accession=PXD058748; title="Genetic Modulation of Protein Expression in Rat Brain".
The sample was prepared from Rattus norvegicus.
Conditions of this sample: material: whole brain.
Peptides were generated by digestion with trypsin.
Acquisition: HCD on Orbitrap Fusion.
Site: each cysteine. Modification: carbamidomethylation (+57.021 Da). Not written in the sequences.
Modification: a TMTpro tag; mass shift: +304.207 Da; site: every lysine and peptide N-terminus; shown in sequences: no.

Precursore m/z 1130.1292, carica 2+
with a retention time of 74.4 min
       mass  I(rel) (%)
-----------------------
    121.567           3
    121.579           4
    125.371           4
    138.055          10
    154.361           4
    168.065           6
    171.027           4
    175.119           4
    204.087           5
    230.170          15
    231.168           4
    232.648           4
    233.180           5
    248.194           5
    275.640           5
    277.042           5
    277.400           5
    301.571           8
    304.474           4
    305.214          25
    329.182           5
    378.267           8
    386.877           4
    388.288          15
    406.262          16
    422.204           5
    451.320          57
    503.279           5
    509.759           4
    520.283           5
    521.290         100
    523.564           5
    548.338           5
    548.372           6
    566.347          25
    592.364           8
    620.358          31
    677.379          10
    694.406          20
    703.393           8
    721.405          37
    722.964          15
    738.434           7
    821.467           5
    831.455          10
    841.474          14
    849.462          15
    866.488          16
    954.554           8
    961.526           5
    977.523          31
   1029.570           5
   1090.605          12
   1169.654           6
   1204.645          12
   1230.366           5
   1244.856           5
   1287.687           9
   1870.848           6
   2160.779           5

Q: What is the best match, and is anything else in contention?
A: TDVTQQLNTLFQDK - 99%

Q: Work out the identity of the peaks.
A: b2 = 521.290, y1 = 451.320, b4 = 721.405, b3 = 620.358, b6 = 977.523, y2 = 566.347, intact tag = 305.214, y3 = 694.406, b1 = 406.262, b5 = 849.462, y4 = 841.474, b8 = 1204.645, b7 = 1090.605, b5-18 = 831.455, y3-17 = 677.379, b9-18 = 1287.687, b4-18 = 703.393, a1 = 378.267, y5 = 954.554, a3 = 592.364, y7 = 1169.654, y2-18 = 548.338, b2-18 = 503.279, int VTQ = 329.182, a5 = 821.467

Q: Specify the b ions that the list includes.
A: b1, b2, b3, b4, b5, b6, b7 and b8.